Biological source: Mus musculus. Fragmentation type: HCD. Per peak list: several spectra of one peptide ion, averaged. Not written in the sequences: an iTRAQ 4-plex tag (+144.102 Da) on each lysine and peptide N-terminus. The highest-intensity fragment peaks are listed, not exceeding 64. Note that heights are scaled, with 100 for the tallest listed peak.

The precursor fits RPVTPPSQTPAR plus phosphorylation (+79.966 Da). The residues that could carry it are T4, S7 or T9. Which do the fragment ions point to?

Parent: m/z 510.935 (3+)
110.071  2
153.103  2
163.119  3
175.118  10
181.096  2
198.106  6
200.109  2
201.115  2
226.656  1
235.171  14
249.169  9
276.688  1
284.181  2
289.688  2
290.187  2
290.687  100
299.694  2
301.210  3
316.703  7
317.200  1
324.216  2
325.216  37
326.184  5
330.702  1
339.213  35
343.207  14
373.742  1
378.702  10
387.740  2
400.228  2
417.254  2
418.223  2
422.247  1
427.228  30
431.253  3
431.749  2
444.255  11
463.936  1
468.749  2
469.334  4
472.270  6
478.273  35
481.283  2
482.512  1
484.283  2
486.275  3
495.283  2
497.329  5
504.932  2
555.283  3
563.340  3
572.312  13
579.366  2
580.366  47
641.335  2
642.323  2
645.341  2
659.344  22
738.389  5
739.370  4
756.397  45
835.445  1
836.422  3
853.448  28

RPVT[Phospho]PPSQTPAR, with T4 as the site. The ions y6 at 659.344, y7 at 756.397 and y8 at 853.448 fit T4 and not S7. The observation of y8^2+ at 427.228, y7 at 756.397 and y8 at 853.448 is consistent with T4 and inconsistent with T9.

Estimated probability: 99%
Peak labels: 175.118 is y1; 249.169 is b3^2+; 290.687 is b4-H3PO4^2+; 301.210 is b1; 326.184 is y3-NH3; 339.213 is b5-H3PO4^2+; 343.207 is y3; 378.702 is y7^2+; 387.740 is b6-H3PO4^2+; 418.223 is y8-H2O^2+; 427.228 is y8^2+; 431.253 is b7-H3PO4^2+; 431.749 is b7-H3PO4^2+ isotope; 444.255 is y4; 468.749 is y9-H3PO4^2+; 469.334 is a3; 478.273 is parent-H3PO4^3+; 495.283 is b8-H3PO4^2+; 497.329 is b3; 504.932 is parent-H2O^3+; 555.283 is y5-NH3; 572.312 is y5; 580.366 is b4-H3PO4; 641.335 is y6-H2O; 642.323 is y6-NH3; 659.344 is y6; 738.389 is y7-H2O; 739.370 is y7-NH3; 756.397 is y7; 835.445 is y8-H2O; 836.422 is y8-NH3; 853.448 is y8